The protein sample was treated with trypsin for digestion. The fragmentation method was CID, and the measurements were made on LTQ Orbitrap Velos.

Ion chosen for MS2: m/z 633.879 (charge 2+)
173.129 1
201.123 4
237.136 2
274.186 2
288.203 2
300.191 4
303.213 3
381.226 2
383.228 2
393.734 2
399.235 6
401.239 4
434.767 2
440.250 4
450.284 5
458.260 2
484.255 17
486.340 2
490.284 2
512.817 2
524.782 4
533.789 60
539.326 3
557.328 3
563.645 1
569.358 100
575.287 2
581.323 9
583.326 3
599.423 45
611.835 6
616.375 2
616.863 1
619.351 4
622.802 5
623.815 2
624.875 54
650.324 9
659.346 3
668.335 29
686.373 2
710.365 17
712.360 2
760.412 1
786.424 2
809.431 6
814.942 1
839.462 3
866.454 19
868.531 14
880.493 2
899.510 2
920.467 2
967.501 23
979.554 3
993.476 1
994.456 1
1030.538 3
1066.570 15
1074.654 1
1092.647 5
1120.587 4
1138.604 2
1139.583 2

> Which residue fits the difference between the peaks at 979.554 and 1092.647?
The match is leucine or isoleucine (L/I): gap 113.093, residue mass 113.084.

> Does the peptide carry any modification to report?
No, there is none to report.

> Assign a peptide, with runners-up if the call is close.
EIRPGDIVVIR - high, 99%

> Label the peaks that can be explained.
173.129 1 ?
201.123 4 ?
237.136 2 ?
274.186 2 ?
288.203 2 y(2)
300.191 4 ?
303.213 3 ?
381.226 2 b(3)-18
383.228 2 ?
393.734 2 ?
399.235 6 b(3)
401.239 4 ?
434.767 2 y(8)(2+)
440.250 4 ?
450.284 5 ?
458.260 2 ?
484.255 17 ?
486.340 2 y(4)
490.284 2 b(9)(2+)
512.817 2 y(9)(2+)
524.782 4 ?
533.789 60 ?
539.326 3 ?
557.328 3 ?
563.645 1 ?
569.358 100 y(10)(2+)
575.287 2 ?
581.323 9 ?
583.326 3 ?
599.423 45 y(5)
611.835 6 ?
616.375 2 ?
616.863 1 ?
619.351 4 ?
622.802 5 ?
623.815 2 ?
624.875 54 precursor-18(2+)
650.324 9 b(6)-18
659.346 3 ?
668.335 29 b(6)
686.373 2 ?
710.365 17 ?
712.360 2 ?
760.412 1 ?
786.424 2 ?
809.431 6 ?
814.942 1 ?
839.462 3 ?
866.454 19 ?
868.531 14 y(8)
880.493 2 b(8)
899.510 2 ?
920.467 2 ?
967.501 23 ?
979.554 3 b(9)
993.476 1 ?
994.456 1 ?
1030.538 3 ?
1066.570 15 ?
1074.654 1 ?
1092.647 5 b(10)
1120.587 4 ?
1138.604 2 ?
1139.583 2 ?